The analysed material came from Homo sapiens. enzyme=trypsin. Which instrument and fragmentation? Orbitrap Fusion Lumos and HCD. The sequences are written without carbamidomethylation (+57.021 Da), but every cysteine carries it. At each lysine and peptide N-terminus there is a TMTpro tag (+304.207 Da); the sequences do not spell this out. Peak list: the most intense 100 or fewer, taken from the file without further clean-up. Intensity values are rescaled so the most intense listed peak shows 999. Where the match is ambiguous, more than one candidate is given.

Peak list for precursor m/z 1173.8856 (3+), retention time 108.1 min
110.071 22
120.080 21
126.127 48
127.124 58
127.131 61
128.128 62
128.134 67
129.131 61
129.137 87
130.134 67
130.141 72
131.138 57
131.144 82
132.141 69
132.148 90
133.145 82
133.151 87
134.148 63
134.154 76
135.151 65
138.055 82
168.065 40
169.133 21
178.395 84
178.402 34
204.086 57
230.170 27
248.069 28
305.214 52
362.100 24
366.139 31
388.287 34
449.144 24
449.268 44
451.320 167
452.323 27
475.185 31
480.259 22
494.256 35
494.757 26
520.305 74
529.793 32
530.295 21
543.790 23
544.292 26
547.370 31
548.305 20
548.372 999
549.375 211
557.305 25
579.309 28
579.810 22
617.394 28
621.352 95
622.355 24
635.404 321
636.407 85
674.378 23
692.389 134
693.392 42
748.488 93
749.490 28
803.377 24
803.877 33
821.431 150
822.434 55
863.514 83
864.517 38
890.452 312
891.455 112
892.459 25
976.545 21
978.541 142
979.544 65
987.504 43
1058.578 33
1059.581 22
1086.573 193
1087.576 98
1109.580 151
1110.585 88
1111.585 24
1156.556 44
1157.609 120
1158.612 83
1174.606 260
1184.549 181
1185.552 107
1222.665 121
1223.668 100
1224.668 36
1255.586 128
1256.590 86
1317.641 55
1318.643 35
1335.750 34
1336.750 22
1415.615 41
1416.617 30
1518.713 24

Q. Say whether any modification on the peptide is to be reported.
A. Yes, modified as follows: phosphorylation on S7.

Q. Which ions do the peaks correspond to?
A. [(120.080, "immonium F"), (126.127, "reporter ion"), (127.124, "reporter ion"), (127.131, "reporter ion"), (128.128, "reporter ion"), (128.134, "reporter ion"), (129.131, "reporter ion"), (129.137, "reporter ion"), (130.134, "reporter ion"), (130.141, "reporter ion"), (131.138, "reporter ion"), (131.144, "reporter ion"), (132.141, "reporter ion"), (132.148, "reporter ion"), (133.145, "reporter ion"), (133.151, "reporter ion"), (134.148, "reporter ion"), (134.154, "reporter ion"), (135.151, "reporter ion"), (248.069, "internal CS"), (305.214, "whole tag"), (362.100, "internal MDD"), (449.144, "internal CSNS"), (449.268, "b2"), (451.320, "y1"), (452.323, "y1 isotope"), (475.185, "internal LMDD"), (520.305, "b3"), (548.372, "y2"), (549.375, "y2 isotope"), (617.394, "y3-H2O"), (621.352, "b4"), (622.355, "b4 isotope"), (635.404, "y3"), (636.407, "y3 isotope"), (674.378, "b5-H2O"), (692.389, "b5"), (693.392, "b5 isotope"), (748.488, "y4"), (749.490, "y4 isotope"), (821.431, "b6"), (822.434, "b6 isotope"), (863.514, "y5"), (864.517, "y5 isotope"), (890.452, "b7-H3PO4"), (891.455, "b7-H3PO4 isotope"), (892.459, "b7-H3PO4 2nd isotope"), (978.541, "y6"), (979.544, "y6 isotope"), (987.504, "b8-H3PO4"), (1086.573, "b9-H3PO4"), (1087.576, "b9-H3PO4 isotope"), (1109.580, "y7"), (1110.585, "y7 isotope"), (1111.585, "y7 2nd isotope"), (1156.556, "a9"), (1157.609, "b10-H3PO4"), (1158.612, "b10-H3PO4 isotope"), (1184.549, "b9"), (1185.552, "b9 isotope"), (1222.665, "y8"), (1223.668, "y8 isotope"), (1224.668, "y8 2nd isotope"), (1255.586, "b10"), (1256.590, "b10 isotope"), (1317.641, "b11-H3PO4"), (1318.643, "b11-H3PO4 isotope"), (1335.750, "y9"), (1336.750, "y9 isotope"), (1415.615, "b11"), (1416.617, "b11 isotope"), (1518.713, "b13-H3PO4")]

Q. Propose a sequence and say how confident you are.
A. GSATAES(+79.97)PVACSNSCSSFILMDDLSPK
Est. probability: 99%

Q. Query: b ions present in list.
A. b2, b3, b4, b5, b6, b9, b10 and b11.

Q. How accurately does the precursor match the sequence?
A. The mass error is +2.4 ppm, as the calculated m/z is 1173.8828.